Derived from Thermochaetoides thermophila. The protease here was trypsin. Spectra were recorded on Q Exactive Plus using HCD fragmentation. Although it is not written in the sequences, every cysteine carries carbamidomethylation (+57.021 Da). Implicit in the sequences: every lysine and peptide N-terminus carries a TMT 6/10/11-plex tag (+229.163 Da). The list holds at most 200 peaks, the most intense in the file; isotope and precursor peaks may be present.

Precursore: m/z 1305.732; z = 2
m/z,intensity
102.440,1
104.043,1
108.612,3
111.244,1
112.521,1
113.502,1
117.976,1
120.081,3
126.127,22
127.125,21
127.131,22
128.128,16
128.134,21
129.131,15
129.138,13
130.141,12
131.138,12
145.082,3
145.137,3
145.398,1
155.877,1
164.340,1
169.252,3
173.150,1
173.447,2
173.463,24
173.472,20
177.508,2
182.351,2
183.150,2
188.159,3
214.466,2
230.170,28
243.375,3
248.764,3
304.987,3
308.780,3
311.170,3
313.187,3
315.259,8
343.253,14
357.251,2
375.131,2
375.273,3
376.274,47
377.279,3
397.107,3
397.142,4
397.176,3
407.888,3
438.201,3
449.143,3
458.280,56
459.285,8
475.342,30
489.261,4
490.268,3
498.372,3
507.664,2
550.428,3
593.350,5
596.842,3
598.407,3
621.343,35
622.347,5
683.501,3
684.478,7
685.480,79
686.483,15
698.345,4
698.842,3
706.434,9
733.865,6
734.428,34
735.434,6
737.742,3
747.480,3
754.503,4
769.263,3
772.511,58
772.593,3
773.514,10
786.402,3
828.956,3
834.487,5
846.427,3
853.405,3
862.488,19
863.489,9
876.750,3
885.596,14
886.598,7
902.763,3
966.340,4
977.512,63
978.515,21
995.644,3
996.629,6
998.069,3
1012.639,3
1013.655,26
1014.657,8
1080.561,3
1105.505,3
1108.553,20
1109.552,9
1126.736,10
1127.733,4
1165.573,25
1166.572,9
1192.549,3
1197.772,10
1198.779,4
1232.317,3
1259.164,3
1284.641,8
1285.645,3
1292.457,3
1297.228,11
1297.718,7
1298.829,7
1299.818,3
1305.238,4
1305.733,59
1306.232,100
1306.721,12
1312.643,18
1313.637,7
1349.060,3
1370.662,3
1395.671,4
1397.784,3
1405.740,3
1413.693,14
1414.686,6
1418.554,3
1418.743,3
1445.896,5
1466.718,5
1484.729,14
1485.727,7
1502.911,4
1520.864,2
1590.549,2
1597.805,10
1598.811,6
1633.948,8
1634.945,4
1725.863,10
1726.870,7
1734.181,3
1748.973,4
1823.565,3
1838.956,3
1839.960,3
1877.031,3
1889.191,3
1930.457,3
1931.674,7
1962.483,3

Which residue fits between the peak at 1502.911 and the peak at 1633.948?
The match is methionine (M): gap 131.037, residue mass 131.040.

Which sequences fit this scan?
* LDYIQDMGFTAIQISPIVK (confidence 0.99)

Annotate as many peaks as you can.
| m/z | ion |
|---|---|
| 120.081 | imm. F |
| 126.127 | reporter ion |
| 127.125 | reporter ion |
| 127.131 | reporter ion |
| 128.128 | reporter ion |
| 128.134 | reporter ion |
| 129.131 | reporter ion |
| 129.138 | reporter ion |
| 130.141 | reporter ion |
| 131.138 | reporter ion |
| 230.170 | intact tag |
| 313.187 | AIQ internal |
| 315.259 | a1 |
| 343.253 | b1 |
| 375.131 | QDM internal |
| 376.274 | y1 |
| 377.279 | y1 M+1 |
| 458.280 | b2 |
| 459.285 | b2 M+1 |
| 475.342 | y2 |
| 593.350 | a3 |
| 621.343 | b3 |
| 622.347 | b3 M+1 |
| 685.480 | y4 |
| 686.483 | y4 M+1 |
| 706.434 | a4 |
| 734.428 | b4 |
| 735.434 | b4 M+1 |
| 754.503 | y5-H2O |
| 772.511 | y5 |
| 773.514 | y5 M+1 |
| 834.487 | a5 |
| 862.488 | b5 |
| 863.489 | b5 M+1 |
| 885.596 | y6 |
| 886.598 | y6 M+1 |
| 977.512 | b6 |
| 978.515 | b6 M+1 |
| 995.644 | y7-H2O |
| 996.629 | y7-NH3 |
| 1013.655 | y7 |
| 1014.657 | y7 M+1 |
| 1080.561 | a7 |
| 1108.553 | b7 |
| 1109.552 | b7 M+1 |
| 1126.736 | y8 |
| 1127.733 | y8 M+1 |
| 1165.573 | b8 |
| 1166.572 | b8 M+1 |
| 1197.772 | y9 |
| 1198.779 | y9 M+1 |
| 1284.641 | a9 |
| 1285.645 | a9 M+1 |
| 1297.228 | precursor-NH3++ |
| 1298.829 | y10 |
| 1305.733 | precursor++ |
| 1306.232 | precursor++ M+1 |
| 1312.643 | b9 |
| 1313.637 | b9 M+1 |
| 1395.671 | b10-H2O |
| 1413.693 | b10 |
| 1414.686 | b10 M+1 |
| 1445.896 | y11 |
| 1466.718 | b11-H2O |
| 1484.729 | b11 |
| 1485.727 | b11 M+1 |
| 1502.911 | y12 |
| 1597.805 | b12 |
| 1598.811 | b12 M+1 |
| 1633.948 | y13 |
| 1634.945 | y13 M+1 |
| 1725.863 | b13 |
| 1726.870 | b13 M+1 |
| 1748.973 | y14 |
| 1838.956 | b14 |
| 1839.960 | b14 M+1 |
| 1877.031 | y15 |

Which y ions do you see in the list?
y1, y2, y4, y5, y6, y7, y8, y9, y10, y11, y12, y13, y14 and y15.

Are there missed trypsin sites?
No site was missed.

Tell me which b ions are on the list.
b1, b2, b3, b4, b5, b6, b7, b8, b9, b10, b11, b12, b13 and b14.

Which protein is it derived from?
alpha-amylase (CTHT_0020660, G0S3D9, Chaetomium thermophilum), residues 69 to 87.